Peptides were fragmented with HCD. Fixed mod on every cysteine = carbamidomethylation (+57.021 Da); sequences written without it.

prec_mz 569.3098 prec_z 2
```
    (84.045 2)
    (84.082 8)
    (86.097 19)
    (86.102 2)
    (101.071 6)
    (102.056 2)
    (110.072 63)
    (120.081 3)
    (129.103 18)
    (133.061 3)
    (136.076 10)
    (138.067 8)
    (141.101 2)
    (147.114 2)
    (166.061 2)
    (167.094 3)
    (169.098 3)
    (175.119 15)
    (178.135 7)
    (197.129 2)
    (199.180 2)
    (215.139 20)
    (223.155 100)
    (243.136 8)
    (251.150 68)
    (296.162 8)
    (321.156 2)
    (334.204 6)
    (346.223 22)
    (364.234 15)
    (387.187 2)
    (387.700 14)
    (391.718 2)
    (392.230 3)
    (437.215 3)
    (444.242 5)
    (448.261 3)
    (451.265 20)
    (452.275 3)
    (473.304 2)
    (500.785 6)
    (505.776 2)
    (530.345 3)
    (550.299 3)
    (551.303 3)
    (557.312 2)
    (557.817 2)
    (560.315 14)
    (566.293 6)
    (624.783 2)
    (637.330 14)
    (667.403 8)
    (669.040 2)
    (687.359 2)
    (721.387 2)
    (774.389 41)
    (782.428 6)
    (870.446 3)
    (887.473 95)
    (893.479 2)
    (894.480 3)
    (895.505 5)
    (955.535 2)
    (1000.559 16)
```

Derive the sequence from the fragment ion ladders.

The neutral mass of the precursor (m/z 569.3098, 2+) is 1136.605 Da.

From a start of water plus a proton (19.018), the y ions read from the C-terminal end:
y1 175.119: +156.101 = R
y3 451.265: +276.146 = a gap that fits L/I + Y (order open)
y4 566.293: +115.028 = D
y5 637.330: +71.037 = A
y6 774.389: +137.059 = H
y7 887.473: +113.084 = L/I
y8 1000.559: +113.086 = L/I
Interval from the last y ion to the full peptide (MH+): 137.05 = H

The b series goes from the N-terminus, and its starting value is a proton (1.007):
b2 251.150: +250.143 = a gap that fits H + L/I (order open)
b3 364.234: +113.084 = L/I
b? 687.359: +323.125 = a gap that fits H + W (order open)
From the last b ion to the whole peptide (MH+, less water): 432.24 = residues not identified by this step

What the steps support is HLLHAD[gap 276.146]R; they leave the rest open. L is written for L/I.

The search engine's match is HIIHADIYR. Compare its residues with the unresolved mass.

276.146: IY, 276.147 by calculation
Calculated mass 1136.609 Da; observed 1136.605 Da.

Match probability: 99%
Assignments: a2 = 223.155, y7 = 887.473, b2 = 251.150, Imm-H = 110.072, y6 = 774.389, b3-H2O = 346.223, y3 = 451.265, Imm-L/I = 86.097, y8 = 1000.559, b3 = 364.234, y1 = 175.119, y5 = 637.330, y6++ = 387.700, Imm-Y = 136.076, b7-H2O = 782.428, y4 = 566.293, y8++ = 500.785, y7++ = 444.242, y7-NH3 = 870.446, internal IHAD = 437.215, b7-H2O++ = 391.718, b6 = 687.359, y2-NH3 = 321.156